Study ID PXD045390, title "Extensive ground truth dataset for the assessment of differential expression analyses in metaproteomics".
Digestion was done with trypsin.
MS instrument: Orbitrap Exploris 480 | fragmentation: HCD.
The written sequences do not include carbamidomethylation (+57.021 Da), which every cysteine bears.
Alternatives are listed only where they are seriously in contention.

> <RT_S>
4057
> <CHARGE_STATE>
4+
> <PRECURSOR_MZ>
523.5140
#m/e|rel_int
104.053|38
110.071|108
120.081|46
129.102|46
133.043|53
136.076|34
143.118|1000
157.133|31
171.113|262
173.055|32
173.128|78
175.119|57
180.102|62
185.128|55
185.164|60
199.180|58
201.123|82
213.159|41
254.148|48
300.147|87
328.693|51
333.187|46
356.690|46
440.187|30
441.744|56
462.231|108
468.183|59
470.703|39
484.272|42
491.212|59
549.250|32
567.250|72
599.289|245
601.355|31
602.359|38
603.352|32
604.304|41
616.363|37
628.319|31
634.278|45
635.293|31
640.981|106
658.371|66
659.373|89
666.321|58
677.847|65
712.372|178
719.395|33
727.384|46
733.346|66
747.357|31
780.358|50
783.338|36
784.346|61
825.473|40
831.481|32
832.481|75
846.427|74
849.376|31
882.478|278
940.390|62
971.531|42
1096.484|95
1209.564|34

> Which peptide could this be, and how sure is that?
AVDGASHVVNCVGILHETGR (prob. 99%)

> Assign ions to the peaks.
143.118  a2+
882.478  y8+
171.113  b2+
599.289  y5+
712.372  y6+
462.231  y4+
110.071  imm. H
640.981  y18+++
300.147  y5++
677.847  y12++
175.119  y1+
441.744  y8++
133.043  imm. C(cam)
356.690  y6++
727.384  y13++
333.187  y3+
1209.564  b12+
173.055  internal DG
628.319  y11++

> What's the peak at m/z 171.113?
The m/z 171.113 peak is b2+, meaning the first 2 residues (AV), charge 1+.

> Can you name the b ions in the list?
b2 and b12.

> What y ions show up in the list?
y1, y3, y4, y5, y6, y8, y11, y12, y13 and y18.